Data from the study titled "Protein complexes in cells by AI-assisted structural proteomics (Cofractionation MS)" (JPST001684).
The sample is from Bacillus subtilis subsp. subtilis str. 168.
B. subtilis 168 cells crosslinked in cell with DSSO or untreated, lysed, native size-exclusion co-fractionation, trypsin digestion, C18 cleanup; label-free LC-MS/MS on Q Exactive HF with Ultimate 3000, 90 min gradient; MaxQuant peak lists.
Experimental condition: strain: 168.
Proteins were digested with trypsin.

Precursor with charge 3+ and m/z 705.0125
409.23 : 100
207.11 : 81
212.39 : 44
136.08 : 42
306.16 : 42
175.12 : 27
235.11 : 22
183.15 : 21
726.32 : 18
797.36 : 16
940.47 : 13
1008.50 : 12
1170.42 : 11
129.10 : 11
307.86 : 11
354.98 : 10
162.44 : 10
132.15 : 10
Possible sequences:
1. AYEEVEKKEPIADSDPHR, 0.90
Chemical formula: C91H141N25O33 | Matched intensity: 61% | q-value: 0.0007 | From protein: Sucrose-6-phosphate hydrolase (sacA, A0A0D1J1S5) | Protein positions: 12-29 | Observed mass: 2112.016 Da
What each peak is: 136.08 -> imm Y, 175.12 -> y1, 207.11 -> a2, 235.11 -> b2, 409.23 -> y3, 726.32 -> y6, 797.36 -> y7